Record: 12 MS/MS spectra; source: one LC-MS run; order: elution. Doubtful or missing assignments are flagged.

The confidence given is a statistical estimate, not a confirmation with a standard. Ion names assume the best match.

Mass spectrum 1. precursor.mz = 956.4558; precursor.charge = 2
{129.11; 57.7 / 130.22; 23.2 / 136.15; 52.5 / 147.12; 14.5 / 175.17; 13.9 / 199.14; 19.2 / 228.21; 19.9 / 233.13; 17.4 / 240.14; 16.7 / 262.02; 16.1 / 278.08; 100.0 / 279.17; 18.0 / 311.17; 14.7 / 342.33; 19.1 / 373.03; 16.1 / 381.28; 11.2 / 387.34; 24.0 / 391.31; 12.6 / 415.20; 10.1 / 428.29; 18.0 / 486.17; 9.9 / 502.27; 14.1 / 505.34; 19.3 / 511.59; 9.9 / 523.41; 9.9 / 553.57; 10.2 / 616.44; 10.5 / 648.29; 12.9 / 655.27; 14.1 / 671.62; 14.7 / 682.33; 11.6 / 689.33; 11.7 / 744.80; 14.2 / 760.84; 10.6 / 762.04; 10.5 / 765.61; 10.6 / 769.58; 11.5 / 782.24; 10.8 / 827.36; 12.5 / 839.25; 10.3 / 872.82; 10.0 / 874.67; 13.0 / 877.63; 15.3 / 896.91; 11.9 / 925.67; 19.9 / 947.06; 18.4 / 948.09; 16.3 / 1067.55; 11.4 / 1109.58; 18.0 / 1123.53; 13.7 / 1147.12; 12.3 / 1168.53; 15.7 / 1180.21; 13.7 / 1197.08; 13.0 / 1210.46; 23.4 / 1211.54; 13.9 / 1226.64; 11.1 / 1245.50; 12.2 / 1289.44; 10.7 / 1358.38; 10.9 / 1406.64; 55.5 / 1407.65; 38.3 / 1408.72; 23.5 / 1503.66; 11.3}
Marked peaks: {"y1": 147.12, "y7": 877.63, "y9": 1123.53, "y10": 1210.46, "y11++": 655.27, "y12": 1406.64, "y13++": 760.84, "y15++": 874.67, "b2": 278.08, "b3": 391.31, "b4": 505.34, "y1-H2O": 129.11, "y13-NH3": 1503.66, "b3-H2O": 373.03, "parent-H2O++": 947.06, "y10 isotope": 1211.54, "y12 isotope": 1407.65}
ID: YNINPVSMDICKQEEK at M+1 (prob. 90%)

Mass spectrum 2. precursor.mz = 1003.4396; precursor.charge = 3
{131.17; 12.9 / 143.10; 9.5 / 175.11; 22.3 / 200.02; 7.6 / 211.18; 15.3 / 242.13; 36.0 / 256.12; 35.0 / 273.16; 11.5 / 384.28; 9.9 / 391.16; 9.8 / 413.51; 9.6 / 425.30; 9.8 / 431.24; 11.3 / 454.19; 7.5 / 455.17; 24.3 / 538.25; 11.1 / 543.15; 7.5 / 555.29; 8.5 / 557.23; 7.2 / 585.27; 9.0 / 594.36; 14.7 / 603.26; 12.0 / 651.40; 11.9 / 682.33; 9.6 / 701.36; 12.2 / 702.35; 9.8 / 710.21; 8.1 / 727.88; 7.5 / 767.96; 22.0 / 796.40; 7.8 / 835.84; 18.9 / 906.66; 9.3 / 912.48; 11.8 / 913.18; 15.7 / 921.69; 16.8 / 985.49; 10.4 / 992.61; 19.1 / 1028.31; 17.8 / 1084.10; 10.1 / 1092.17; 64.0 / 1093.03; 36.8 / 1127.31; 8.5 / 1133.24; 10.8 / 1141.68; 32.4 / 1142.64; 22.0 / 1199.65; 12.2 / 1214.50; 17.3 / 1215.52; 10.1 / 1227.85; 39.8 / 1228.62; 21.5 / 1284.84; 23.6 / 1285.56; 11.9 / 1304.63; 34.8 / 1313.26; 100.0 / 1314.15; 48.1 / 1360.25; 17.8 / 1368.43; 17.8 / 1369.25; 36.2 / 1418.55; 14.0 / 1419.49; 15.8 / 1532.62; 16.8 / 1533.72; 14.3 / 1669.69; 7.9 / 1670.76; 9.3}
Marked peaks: {"y1": 175.11, "y3": 391.16, "y5": 651.40, "y10": 1127.31, "y11": 1214.50, "y13": 1418.55, "y14": 1532.62, "y15": 1669.69, "y15+++": 557.23, "y17++": 921.69, "y19++": 992.61, "y22++": 1092.17, "y23++": 1141.68, "y25++": 1227.85, "y26++": 1284.84, "y27++": 1313.26, "b2": 143.10, "b3": 256.12, "b4": 384.28, "b6": 555.29, "b6-NH3": 538.25, "b7-H2O": 594.36, "b8-NH3 or y13++": 710.21, "y17-H2O++ or y28-H2O+++": 912.48, "y20++ or b23-NH3++": 1028.31, "y11 isotope": 1215.52, "y14 isotope": 1533.72, "y15 isotope": 1670.76}
ID: AAIQGNGDVGAAAATAHNGFSCSNCS[-18.0106]M[+15.9949]LSER (prob. 25%); alternatively AAIQGNGDVGAAAATAHNGFSCS[-18.0106]NCSM[+15.9949]LSER (prob. 10%); alternatively something unlisted (prob. 65%)
The peaks do not settle the modification site.

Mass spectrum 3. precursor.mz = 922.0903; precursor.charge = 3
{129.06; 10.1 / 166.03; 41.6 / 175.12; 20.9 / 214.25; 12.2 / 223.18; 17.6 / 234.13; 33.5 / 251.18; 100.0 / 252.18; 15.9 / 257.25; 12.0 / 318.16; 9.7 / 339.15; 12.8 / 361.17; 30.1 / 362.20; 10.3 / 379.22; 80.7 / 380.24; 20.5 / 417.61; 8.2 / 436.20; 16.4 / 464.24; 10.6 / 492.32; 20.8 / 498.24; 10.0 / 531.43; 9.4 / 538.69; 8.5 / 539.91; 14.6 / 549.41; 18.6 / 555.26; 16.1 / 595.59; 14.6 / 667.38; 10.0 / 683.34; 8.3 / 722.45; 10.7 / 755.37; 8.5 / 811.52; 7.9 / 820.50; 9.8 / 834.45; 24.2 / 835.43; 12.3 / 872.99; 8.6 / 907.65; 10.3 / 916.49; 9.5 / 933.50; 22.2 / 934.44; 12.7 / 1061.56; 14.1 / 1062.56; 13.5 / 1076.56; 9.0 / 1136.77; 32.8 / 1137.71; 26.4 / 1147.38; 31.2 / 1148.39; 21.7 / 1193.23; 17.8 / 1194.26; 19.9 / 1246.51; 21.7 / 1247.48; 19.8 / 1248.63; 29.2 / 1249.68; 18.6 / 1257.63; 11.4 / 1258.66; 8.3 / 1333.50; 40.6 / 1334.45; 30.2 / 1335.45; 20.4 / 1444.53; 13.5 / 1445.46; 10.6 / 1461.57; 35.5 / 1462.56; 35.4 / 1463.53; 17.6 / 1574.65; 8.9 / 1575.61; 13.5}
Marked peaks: nothing assigned
ID: unknown

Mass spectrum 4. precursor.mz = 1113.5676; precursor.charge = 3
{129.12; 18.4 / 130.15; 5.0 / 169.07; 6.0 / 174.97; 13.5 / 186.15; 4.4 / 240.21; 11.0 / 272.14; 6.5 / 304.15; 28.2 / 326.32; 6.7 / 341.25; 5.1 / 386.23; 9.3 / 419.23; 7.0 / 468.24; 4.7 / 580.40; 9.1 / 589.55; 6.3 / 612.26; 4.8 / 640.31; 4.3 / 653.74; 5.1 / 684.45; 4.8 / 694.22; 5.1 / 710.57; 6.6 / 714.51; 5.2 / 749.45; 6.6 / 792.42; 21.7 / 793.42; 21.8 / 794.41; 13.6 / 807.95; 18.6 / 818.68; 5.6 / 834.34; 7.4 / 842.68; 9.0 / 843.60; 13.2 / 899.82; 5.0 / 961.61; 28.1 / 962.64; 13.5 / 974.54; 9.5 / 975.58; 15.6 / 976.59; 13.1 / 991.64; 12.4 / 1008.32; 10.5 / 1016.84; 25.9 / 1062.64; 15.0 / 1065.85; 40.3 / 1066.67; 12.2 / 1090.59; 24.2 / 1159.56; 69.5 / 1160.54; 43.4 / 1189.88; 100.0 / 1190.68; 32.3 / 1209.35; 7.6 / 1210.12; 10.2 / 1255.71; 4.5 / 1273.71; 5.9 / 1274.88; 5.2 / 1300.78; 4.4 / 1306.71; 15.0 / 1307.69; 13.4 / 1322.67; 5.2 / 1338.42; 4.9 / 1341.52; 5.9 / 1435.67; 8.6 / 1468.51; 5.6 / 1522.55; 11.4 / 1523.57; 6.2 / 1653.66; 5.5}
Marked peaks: {"y1": 174.97, "y2": 304.15, "y3": 419.23, "y6": 792.42, "y8": 991.64, "y9": 1062.64, "y10": 1159.56, "y10++": 580.40, "y11": 1306.71, "y11++": 653.74, "y12": 1435.67, "y13": 1522.55, "y14": 1653.66, "b3": 386.23, "b8": 975.58, "b11": 1300.78, "b14++": 807.95, "b15++": 843.60, "b18++": 1016.84, "b19++": 1090.59, "b22++": 1210.12, "b24++": 1322.67, "b2-H2O": 240.21, "b18-H2O++": 1008.32, "y8-NH3 or b26+++": 974.54, "y10 isotope": 1160.54, "y11 isotope": 1307.69, "y13 isotope": 1523.57}
ID: KEKPLIQ[Deamidated]HPIDSQVAMSEFPAAQPLYDER (prob. 80%); alternatively something unlisted (prob. 20%)

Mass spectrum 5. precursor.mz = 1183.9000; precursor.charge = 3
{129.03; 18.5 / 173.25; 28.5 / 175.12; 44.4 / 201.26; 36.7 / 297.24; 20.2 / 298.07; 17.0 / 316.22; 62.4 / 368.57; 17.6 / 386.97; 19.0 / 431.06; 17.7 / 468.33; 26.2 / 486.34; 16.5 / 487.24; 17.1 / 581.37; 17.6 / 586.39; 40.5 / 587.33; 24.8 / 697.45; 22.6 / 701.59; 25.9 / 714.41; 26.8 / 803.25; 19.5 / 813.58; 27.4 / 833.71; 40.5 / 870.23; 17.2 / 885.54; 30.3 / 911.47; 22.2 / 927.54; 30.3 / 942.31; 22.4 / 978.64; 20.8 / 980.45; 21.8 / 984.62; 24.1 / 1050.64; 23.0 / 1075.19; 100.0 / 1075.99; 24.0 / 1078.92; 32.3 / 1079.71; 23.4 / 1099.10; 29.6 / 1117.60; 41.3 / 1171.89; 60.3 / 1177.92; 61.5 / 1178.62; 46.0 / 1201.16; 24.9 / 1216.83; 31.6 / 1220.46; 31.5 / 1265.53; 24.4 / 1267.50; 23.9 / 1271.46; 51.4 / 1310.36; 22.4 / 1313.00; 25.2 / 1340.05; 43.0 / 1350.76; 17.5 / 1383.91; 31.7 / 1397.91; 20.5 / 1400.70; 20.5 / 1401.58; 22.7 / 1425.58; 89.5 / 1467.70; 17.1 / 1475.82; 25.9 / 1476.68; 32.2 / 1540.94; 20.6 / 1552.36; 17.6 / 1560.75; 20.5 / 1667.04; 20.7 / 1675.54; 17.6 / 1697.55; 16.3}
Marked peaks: {"y1": 175.12, "y7++": 431.06, "y10": 1265.53, "y11++": 697.45, "y19++": 1075.19, "y23++": 1271.46, "y24++": 1340.05, "y26++": 1425.58, "y27+++": 984.62, "y31++": 1675.54, "y31+++": 1117.60, "b2": 201.26, "b3": 316.22, "b5": 486.34, "b14": 1400.70, "b24++": 1216.83, "y29-H2O++": 1552.36, "b5-H2O": 468.33, "b6-H2O": 581.37, "a2": 173.25, "b22++ or y30+++": 1078.92, "parent-H2O+++": 1177.92}
ID: TVDLGLTGNHGVVHPSLADSAN[+0.9840]KFEENTYCFGR (prob. 70%); alternatively TVDLGLTGNHGVVHPSLADSANKFEENTYCFGR at M+1 (prob. 15%); alternatively something unlisted (prob. 15%)
A deamidated peptide is hard to tell from a heavier isotope of the unmodified one.

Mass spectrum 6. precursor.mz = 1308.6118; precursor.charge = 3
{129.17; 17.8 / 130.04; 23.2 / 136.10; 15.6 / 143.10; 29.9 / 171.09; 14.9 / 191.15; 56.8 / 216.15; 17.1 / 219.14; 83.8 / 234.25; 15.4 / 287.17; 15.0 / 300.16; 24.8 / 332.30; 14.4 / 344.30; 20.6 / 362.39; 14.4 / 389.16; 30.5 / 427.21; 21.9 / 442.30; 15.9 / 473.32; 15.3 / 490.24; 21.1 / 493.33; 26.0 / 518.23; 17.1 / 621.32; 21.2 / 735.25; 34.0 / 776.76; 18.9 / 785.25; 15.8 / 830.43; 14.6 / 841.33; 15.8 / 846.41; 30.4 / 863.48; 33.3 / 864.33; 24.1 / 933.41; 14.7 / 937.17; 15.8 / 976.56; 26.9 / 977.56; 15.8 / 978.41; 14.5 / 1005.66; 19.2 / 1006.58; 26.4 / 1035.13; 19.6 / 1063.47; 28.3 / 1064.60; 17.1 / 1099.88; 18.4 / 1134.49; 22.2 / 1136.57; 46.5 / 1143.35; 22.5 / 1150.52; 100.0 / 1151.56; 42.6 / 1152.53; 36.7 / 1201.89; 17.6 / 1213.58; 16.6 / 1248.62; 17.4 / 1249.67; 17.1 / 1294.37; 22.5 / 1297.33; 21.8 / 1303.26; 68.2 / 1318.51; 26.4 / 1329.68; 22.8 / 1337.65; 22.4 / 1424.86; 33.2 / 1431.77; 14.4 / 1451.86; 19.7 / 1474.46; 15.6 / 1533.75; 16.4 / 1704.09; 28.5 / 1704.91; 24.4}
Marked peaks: {"y2": 234.25, "y3": 362.39, "y4": 493.33, "y5": 621.32, "y6": 735.25, "y7": 863.48, "y8": 976.56, "y9": 1063.47, "y10": 1150.52, "y17++": 937.17, "b2": 219.14, "b3": 332.30, "b4": 389.16, "b5": 518.23, "b8": 830.43, "b11": 1213.58, "b21++": 1099.88, "b22++": 1143.35, "b25++": 1294.37, "b26++": 1337.65, "b29++": 1474.46, "y1-H2O": 129.17, "y1-NH3": 130.04, "y2-H2O": 216.15, "y3-H2O": 344.30, "a2": 191.15, "a5": 490.24, "y9 isotope": 1064.60}
ID: SMIGEPTNFVHTAHVGSGDLFSGMNSVSSIQNQMQSK at M+1 (prob. 80%); alternatively SMIGEPTNFVHTAHVGSGDLFSGMN[Deamidated]SVSSIQNQMQSK (prob. 5%); alternatively something unlisted (prob. 15%)
A deamidated peptide is hard to tell from a heavier isotope of the unmodified one.

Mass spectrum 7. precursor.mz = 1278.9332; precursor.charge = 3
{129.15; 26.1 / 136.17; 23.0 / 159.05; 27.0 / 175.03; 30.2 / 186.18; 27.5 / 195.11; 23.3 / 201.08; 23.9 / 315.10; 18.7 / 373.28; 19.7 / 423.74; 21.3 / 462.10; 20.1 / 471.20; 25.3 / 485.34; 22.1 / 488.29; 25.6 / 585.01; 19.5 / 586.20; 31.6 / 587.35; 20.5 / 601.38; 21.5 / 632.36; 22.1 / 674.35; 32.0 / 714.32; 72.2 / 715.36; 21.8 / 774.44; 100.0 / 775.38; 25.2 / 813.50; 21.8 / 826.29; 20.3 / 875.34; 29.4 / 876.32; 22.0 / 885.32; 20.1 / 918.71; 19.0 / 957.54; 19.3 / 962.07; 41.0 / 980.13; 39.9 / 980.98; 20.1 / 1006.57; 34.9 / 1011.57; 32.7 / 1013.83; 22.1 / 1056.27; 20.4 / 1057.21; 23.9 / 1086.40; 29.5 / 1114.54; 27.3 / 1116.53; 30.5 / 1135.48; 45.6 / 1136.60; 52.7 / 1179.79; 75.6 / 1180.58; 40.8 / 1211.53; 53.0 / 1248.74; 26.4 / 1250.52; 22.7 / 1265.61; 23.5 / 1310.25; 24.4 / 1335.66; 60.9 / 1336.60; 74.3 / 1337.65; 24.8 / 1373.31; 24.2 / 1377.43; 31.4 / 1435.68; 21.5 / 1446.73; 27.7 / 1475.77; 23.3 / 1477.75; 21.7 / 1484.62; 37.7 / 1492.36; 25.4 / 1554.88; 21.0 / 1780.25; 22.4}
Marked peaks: {"y1": 175.03, "y7": 774.44, "y8": 875.34, "y9": 1006.57, "y10": 1135.48, "y11": 1248.74, "y12": 1335.66, "b3": 315.10, "b4": 471.20, "b6": 714.32, "b11": 1211.53, "b13": 1484.62, "b21++": 1114.54, "b24++": 1250.52, "imm W": 159.05, "b6 isotope": 715.36, "y7 isotope": 775.38}
ID: DAQRENPAEAESWEEAASANAATVSIEMTPTNSLSR at M+1 (prob. 85%); alternatively something unlisted (prob. 15%)
Monoisotopic mass: 3832.7446 Da
Cleavages seen: 13 of 35

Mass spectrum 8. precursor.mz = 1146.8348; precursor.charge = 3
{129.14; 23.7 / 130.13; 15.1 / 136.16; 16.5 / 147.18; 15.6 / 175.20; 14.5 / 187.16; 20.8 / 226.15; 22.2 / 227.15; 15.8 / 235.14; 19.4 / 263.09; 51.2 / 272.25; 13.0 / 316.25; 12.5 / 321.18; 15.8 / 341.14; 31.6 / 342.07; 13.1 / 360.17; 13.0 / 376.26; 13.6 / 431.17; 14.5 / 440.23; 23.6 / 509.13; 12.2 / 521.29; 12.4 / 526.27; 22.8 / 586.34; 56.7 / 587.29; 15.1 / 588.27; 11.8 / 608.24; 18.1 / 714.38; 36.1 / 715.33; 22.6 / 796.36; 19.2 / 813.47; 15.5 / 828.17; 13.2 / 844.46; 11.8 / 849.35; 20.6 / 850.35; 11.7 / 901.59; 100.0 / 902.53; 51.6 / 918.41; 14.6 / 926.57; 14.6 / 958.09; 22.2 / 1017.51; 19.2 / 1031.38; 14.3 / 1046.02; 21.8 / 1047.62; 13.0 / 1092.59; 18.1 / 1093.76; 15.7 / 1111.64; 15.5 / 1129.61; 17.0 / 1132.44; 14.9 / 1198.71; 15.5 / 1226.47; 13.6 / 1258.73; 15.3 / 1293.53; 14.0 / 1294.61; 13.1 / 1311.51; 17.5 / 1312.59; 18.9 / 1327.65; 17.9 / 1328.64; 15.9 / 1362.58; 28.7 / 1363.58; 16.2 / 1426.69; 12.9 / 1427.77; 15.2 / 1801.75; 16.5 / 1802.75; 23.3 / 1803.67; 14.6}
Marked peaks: {"y1": 147.18, "y4": 526.27, "y9": 1017.51, "y10": 1132.44, "y12": 1362.58, "y16": 1801.75, "y16++": 901.59, "y17++": 958.09, "b2": 263.09, "b3": 376.26, "b11": 1311.51, "y1-H2O": 129.14, "b11-H2O": 1293.53, "a2": 235.14, "b11-H2O isotope": 1294.61, "y12 isotope": 1363.58}
ID: MMITEEQMDSDIVIPQDVTEDCGMAEHLEK at M+1 (prob. 85%); alternatively something unlisted (prob. 15%)

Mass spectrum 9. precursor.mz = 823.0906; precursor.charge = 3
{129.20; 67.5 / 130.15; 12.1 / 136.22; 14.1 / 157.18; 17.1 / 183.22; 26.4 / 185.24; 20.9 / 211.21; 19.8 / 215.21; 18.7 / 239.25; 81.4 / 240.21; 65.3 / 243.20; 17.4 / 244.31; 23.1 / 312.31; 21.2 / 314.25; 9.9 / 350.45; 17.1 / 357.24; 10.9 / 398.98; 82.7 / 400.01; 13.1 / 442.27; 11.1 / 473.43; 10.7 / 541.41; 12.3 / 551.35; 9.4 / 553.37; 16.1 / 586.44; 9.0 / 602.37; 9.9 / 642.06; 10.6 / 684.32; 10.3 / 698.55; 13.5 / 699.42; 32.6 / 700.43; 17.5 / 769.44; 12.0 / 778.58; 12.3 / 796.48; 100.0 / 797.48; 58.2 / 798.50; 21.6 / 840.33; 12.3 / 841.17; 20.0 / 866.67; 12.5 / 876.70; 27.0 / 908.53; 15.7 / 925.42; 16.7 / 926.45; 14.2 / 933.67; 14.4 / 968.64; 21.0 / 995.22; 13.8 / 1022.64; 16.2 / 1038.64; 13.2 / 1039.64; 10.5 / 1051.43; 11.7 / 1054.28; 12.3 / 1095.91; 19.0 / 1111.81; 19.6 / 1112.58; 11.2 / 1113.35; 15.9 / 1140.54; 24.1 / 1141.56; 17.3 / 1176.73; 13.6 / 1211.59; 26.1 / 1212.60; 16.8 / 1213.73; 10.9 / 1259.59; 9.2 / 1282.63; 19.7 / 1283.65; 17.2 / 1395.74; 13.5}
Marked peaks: {"y6": 769.44, "y7": 840.33, "y10": 1140.54, "y11": 1211.59, "y12": 1282.63, "y12++": 642.06, "y13": 1395.74, "y13++": 698.55, "y16++": 841.17, "y17++": 876.70, "y19++": 968.64, "b6": 602.37, "y1-H2O": 157.18, "y10 isotope": 1141.56, "y11 isotope": 1212.60, "y12 isotope": 1283.65}
ID: ATMNLALAGDILAAGQDAHCQLLR at M+1 (prob. 85%); alternatively something unlisted (prob. 15%)

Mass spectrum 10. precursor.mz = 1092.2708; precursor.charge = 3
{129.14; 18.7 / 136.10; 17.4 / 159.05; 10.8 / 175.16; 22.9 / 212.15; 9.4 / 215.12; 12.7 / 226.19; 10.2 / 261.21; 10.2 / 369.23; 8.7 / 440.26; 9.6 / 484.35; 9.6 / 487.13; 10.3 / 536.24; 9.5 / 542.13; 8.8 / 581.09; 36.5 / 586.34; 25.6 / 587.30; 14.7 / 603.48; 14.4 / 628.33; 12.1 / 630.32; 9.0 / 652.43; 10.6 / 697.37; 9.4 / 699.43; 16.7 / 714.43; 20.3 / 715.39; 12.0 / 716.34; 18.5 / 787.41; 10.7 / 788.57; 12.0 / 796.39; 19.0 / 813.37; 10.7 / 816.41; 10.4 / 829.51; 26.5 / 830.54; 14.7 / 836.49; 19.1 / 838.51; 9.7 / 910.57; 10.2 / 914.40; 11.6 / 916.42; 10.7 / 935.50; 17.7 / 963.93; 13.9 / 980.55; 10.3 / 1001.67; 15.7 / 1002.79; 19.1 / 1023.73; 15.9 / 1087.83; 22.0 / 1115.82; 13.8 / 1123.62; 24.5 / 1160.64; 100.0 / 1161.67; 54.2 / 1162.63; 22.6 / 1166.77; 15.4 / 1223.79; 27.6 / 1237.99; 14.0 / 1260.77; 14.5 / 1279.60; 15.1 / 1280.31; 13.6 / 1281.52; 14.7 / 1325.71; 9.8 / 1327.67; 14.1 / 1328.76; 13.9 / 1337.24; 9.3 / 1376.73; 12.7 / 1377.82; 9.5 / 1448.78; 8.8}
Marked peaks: {"y1": 175.16, "y5": 628.33, "y6": 699.43, "y7": 836.49, "y8": 935.50, "y10": 1160.64, "y10++": 581.09, "y11++": 630.32, "y14++": 788.57, "y20++": 1087.83, "b2": 215.12, "b6": 716.34, "b7": 829.51, "b8": 916.42, "y18-H2O++ or a9": 1001.67, "b7 isotope": 830.54, "y10 isotope": 1161.67}
ID: ITMKELISLAGPTDDIQSTVPQVHALNILR at M+1 (prob. 65%); alternatively ITMKELISLAGPTDDIQSTVPQ[Deamidated]VHALNILR (prob. 30%)
A deamidated peptide is hard to tell from a heavier isotope of the unmodified one.

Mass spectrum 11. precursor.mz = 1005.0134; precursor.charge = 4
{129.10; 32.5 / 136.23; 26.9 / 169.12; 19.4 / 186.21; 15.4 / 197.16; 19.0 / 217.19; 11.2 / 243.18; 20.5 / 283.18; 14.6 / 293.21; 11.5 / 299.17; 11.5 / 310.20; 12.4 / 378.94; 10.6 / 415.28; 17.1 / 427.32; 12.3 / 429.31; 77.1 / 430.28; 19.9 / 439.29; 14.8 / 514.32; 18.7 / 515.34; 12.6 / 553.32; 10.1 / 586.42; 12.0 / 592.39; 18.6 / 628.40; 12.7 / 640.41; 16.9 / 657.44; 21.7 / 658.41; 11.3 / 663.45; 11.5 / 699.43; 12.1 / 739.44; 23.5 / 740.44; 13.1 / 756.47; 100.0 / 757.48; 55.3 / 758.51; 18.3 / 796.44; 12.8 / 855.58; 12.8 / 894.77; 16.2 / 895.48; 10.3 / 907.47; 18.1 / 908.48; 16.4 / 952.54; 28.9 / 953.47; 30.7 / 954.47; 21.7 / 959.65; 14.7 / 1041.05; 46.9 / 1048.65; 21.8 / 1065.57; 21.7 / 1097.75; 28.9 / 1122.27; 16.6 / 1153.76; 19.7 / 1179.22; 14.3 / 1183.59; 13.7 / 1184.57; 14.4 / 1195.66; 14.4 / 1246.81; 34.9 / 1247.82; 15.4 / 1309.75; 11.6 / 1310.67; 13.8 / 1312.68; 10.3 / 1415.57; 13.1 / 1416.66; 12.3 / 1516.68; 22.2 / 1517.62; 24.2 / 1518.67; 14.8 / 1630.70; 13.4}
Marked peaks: {"y4": 429.31, "y5": 592.39, "y6": 663.45, "y8": 907.47, "y10": 1183.59, "y11": 1312.68, "y12": 1415.57, "y13": 1516.68, "y20++": 1153.76, "b2": 243.18, "b6": 657.44, "b7": 756.47, "b7++": 378.94, "b8++": 427.32, "b9": 952.54, "b10": 1065.57, "y1-H2O": 129.10, "b6-NH3": 640.41, "b7-NH3": 739.44, "b10-NH3": 1048.65, "imm Y": 136.23, "y4 isotope": 430.28, "b6 isotope": 658.41, "b7-NH3 isotope": 740.44, "b7 isotope": 757.48, "y12 isotope": 1416.66, "y13 isotope": 1517.62}
ID: KNPFGLVPVLENSQGQLIYESAITCEYLDEAYPGKK at M+3 (prob. 55%); alternatively KNPFGLVPVLEN[+0.9840]SQGQLIYESAITCEYLDEAYPGKK at M+2 (prob. 25%); alternatively something unlisted (prob. 20%)
A deamidated peptide is hard to tell from a heavier isotope of the unmodified one.

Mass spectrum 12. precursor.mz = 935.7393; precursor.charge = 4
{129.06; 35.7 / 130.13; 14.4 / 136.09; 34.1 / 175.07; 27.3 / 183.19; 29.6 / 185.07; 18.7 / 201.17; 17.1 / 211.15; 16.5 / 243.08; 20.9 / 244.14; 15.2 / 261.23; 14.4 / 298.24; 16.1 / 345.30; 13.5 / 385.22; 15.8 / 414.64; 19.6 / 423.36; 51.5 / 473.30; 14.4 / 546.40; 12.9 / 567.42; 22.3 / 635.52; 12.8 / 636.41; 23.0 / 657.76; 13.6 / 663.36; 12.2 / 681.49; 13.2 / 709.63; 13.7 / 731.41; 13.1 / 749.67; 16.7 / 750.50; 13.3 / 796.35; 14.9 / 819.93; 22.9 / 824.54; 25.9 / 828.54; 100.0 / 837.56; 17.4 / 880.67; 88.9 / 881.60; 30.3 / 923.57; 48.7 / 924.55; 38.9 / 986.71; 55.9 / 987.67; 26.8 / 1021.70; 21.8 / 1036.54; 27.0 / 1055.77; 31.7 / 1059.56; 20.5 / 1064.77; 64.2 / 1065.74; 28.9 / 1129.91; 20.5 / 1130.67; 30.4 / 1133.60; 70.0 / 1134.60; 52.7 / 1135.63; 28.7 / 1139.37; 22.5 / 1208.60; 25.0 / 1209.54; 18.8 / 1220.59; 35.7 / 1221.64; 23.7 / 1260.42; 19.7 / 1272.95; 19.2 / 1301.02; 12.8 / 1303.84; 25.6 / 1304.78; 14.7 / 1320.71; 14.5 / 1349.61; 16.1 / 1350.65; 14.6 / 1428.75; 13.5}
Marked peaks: {"y1": 175.07, "y3": 345.30, "y4": 473.30, "y5": 636.41, "y8": 923.57, "y9": 1036.54, "y10": 1133.60, "y11": 1220.59, "y12": 1349.61, "b5++": 298.24, "b12++": 709.63, "b15++": 880.67, "b17++": 986.71, "b20++": 1139.37, "b22++": 1260.42, "b23++": 1303.84, "y6-H2O": 731.41, "b19-H2O++": 1064.77, "y10++ or a5": 567.42, "imm Y": 136.09, "y10 isotope": 1134.60, "y11 isotope": 1221.64, "y12 isotope": 1350.65}
ID: LRPEVITDENLHDNILVSSMLESPISSLYQAVR at M+1 (prob. 65%); alternatively LRPEVITDEN[Deamidated]LHDNILVSSMLESPISSLYQAVR (prob. 10%); alternatively LRPEVITDENLHDN[Deamidated]ILVSSMLESPISSLYQAVR (prob. 10%)

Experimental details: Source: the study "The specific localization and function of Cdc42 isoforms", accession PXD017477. The analysed material came from Homo sapiens. Experimental condition: strain: HEK; material: cell lysate; extract: GFP-Trap immunoprecipitation, on-bead trypsin/LysC digest; time: 2 days after transfection. Proteins were digested with trypsin. Peptides were fragmented with HCD and the spectra were recorded on Orbitrap Fusion. MS2 resolution: low (0.5 m/z tolerance).